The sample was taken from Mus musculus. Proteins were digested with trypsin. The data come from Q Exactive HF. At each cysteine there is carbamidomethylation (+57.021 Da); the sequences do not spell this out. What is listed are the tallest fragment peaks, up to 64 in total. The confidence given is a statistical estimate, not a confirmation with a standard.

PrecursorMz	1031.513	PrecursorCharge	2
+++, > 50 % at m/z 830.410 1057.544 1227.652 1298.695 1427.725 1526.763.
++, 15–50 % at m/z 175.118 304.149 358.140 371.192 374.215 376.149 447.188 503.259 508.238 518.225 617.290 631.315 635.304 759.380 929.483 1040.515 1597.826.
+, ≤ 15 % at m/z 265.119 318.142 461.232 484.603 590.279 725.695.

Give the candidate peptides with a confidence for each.
- EYTAAVEAK(ac)QVAQQEAQR - 99%

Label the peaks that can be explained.
m/z 830.410: y7+
m/z 1427.725: y12+
m/z 1298.695: y11+
m/z 1057.544: y9+
m/z 1227.652: y10+
m/z 1526.763: y13+
m/z 929.483: y8+
m/z 374.215: y3+
m/z 447.188: b4-H2O+
m/z 1040.515: y9-NH3+
m/z 759.380: y6+
m/z 376.149: b3-H2O+
m/z 1597.826: y14+
m/z 617.290: b6-H2O+
m/z 518.225: b5-H2O+
m/z 635.304: b6+
m/z 175.118: y1+
m/z 503.259: y4+
m/z 371.192: internal EAK(ac)
m/z 631.315: y5+
m/z 265.119: a2+

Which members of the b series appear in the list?
b6.

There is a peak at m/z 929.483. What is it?
m/z 929.483 is due to y8+, that is, the last 8 residues (VAQQEAQR), charge 1+.

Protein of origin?
Prohibitin-2 (Phb2, O35129), residues 192 to 209.

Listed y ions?
y1, y3, y4, y5, y6, y7, y8, y9, y10, y11, y12, y13 and y14.